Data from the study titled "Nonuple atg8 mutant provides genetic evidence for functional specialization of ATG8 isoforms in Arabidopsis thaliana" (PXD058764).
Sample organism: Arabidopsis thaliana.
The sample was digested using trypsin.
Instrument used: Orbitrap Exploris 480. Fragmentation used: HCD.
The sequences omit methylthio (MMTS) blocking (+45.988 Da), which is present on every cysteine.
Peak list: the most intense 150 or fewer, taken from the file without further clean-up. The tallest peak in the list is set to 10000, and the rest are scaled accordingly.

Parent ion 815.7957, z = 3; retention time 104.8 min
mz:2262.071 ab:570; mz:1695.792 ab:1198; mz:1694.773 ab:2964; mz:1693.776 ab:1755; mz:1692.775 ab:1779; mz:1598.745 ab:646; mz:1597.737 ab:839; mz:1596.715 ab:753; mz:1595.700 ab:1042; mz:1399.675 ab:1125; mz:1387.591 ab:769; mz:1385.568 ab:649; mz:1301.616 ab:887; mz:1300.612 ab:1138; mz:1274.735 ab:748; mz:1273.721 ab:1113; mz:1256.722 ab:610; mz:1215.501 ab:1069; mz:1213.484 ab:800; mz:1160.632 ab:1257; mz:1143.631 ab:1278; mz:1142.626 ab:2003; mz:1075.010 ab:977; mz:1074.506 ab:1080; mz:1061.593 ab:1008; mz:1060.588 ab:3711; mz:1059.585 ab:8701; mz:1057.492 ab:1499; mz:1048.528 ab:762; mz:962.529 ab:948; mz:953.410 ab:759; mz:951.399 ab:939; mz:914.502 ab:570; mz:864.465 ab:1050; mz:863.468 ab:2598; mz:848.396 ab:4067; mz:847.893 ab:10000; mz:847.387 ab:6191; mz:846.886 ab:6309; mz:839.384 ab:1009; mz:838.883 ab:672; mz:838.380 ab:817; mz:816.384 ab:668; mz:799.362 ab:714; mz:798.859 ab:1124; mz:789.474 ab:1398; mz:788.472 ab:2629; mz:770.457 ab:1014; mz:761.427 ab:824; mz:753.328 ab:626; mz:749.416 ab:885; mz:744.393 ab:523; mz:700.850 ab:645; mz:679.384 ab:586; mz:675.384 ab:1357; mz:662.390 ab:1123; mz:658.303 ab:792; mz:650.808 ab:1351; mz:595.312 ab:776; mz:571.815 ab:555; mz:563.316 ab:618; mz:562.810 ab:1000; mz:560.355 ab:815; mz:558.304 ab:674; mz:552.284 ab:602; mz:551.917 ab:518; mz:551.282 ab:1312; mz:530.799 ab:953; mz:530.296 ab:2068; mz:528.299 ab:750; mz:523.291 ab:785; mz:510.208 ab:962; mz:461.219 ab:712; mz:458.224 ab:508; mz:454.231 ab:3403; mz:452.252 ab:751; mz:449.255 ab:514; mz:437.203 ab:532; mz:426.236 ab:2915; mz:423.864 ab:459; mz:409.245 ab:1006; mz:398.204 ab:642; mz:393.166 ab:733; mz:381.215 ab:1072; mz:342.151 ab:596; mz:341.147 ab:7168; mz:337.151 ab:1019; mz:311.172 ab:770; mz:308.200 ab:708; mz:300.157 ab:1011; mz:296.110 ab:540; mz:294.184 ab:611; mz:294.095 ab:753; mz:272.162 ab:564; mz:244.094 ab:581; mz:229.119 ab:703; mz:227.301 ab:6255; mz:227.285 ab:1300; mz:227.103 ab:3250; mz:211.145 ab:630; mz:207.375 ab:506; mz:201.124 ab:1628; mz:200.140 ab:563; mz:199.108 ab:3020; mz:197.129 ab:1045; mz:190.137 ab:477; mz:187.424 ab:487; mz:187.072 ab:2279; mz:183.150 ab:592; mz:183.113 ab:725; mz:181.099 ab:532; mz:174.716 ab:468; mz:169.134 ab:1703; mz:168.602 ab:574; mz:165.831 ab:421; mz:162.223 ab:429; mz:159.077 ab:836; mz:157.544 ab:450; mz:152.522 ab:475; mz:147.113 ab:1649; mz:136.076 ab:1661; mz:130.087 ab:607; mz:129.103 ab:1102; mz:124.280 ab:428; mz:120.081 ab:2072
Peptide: EVPLHVLPTSSLLPVNSPLASFK, probability 0.99
Formula: C114H185N27O32 | Precursor mass error: -1.1 ppm | Share of listed intensity explained: 30% | Cleavages seen: 14 of 22 | Precursor neutral mass: 2444.365 Da
Fragment matches: 120.081: F immonium | 129.103: y1-H2O | 130.087: y1-NH3 | 147.113: y1 | 201.124: a2 | 229.119: b2 | 272.162: internal-LAS | 294.184: y2 | 311.172: internal-PVN | 381.215: y3 | 398.204: internal-PVNS | 452.252: y4 | 528.299: b10-H2O 2+ | 530.296: y10 2+ | 530.799: y10 2+ M+1 | 558.304: b5-H2O | 560.355: internal-PLHVL | 571.815: b11-H2O 2+ | 662.390: y6 | 675.384: b6 | 749.416: y7 | 770.457: b7-H2O | 788.472: b7 | 789.474: b7 M+1 | 863.468: y8 | 864.465: y8 M+1 | 962.529: y9 | 1059.585: y10 | 1060.588: y10 M+1 | 1061.593: y10 M+2 | 1142.626: b11-H2O | 1143.631: b11-H2O M+1 | 1160.632: b11 | 1273.721: b12 | 1274.735: b12 M+1